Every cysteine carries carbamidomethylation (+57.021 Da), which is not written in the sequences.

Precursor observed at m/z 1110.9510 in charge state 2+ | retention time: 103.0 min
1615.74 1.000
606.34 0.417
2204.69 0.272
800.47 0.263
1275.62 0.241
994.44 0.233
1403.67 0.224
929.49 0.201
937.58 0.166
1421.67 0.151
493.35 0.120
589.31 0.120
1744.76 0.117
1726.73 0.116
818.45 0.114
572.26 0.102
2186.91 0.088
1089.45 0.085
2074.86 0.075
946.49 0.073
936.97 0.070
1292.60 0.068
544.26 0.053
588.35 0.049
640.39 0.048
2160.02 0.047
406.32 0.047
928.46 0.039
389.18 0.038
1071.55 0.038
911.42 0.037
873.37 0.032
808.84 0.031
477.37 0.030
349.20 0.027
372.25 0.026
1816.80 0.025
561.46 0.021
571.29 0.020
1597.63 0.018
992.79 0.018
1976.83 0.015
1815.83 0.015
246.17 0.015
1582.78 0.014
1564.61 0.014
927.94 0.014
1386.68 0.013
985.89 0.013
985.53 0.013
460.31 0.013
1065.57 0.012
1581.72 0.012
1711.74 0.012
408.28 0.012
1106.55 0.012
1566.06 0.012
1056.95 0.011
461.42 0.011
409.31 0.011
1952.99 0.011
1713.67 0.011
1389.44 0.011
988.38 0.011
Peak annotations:
ion	m/z
y3	406.32
y4	493.35
y5	640.39
y7	929.49
y9	1275.62
y10	1403.67
y12	1615.74
y13	1744.76
y14++	936.97
b3	349.20
b4	477.37
b5	606.34
b7	818.45
b8	946.49
b9	1106.55
b10	1292.60
b11	1421.67
b12	1581.72
b14	1815.83
b16	2074.86
y3-NH3	389.18
y7-H2O	911.42
y13-H2O	1726.73
b4-NH3	460.31
b5-H2O	588.35
b5-NH3	589.31
b8-H2O	928.46
b9-NH3	1089.45
b12-NH3	1564.61
b13-NH3	1711.74
y6 or b7-H2O	800.47
b12 isotope	1582.78
Sequences that fit:
  AYNQEPDQCWECFSCVK 99%
Protein match: AprB (aprB, A6YCU2)
Measured neutral mass: 2219.887 Da
Residues whose order the peaks leave open: A1-N3, P6-D7, C15-V16

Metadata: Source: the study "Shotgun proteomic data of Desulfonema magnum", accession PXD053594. Organism(s): Desulfonema magnum str. Montpellier. Sample conditions: material: cells; medium: propionate; extract: whole-cell lysate, in-solution tryptic digest (shotgun). Proteins were proteolysed with trypsin. Instrument | Bruker Daltonics amaZon series. Fragments were measured at unit resolution, so match them within 0.5 m/z.